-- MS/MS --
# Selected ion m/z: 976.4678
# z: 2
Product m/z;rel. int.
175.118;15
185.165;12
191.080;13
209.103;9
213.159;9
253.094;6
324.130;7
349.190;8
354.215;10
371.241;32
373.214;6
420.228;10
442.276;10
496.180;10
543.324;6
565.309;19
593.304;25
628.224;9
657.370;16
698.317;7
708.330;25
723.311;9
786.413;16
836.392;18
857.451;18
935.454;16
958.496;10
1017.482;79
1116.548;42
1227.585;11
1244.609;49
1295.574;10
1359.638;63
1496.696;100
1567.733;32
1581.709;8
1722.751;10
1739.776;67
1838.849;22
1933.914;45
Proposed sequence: LVGDAHDQVC[Carbamidomethyl]AENTAPVR (99%)
PTMs: carbamidomethylation on C10
Formula: C80H130N26O29S
Calculated mass: 1950.9218 Da
Precursor mass error: -0.4 ppm
Backbone bonds with an ion: 15 of 17
From protein: Ribose operon repressor (rbsR2, A0ABY3Z973)
Residues the ladder does not order: G3-D4, P16-V17
Marked peaks:
175.118  y1
185.165  a2
209.103  int AH
213.159  b2
253.094  int HD
324.130  int DAH
354.215  y3-NH3
371.241  y3
442.276  y4
543.324  y5
565.309  a6
593.304  b6
657.370  y6
708.330  b7
786.413  y7
836.392  b8
857.451  y8
935.454  b9
1017.482  y9
1116.548  y10
1227.585  y11-NH3
1244.609  y11
1295.574  b12
1359.638  y12
1496.696  y13
1567.733  y14
1581.709  b15
1722.751  y16-NH3
1739.776  y16
1838.849  y17

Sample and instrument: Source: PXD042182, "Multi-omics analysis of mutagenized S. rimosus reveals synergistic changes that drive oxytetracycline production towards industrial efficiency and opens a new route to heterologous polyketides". Organism of origin: Streptomyces rimosus subsp. rimosus. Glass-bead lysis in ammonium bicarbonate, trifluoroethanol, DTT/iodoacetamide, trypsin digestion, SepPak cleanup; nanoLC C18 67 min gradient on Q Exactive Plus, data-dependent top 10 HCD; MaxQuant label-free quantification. The sample: material: cells. The proteins had been digested by trypsin. The software merged each recognised isotope cluster into one peak at charge 1.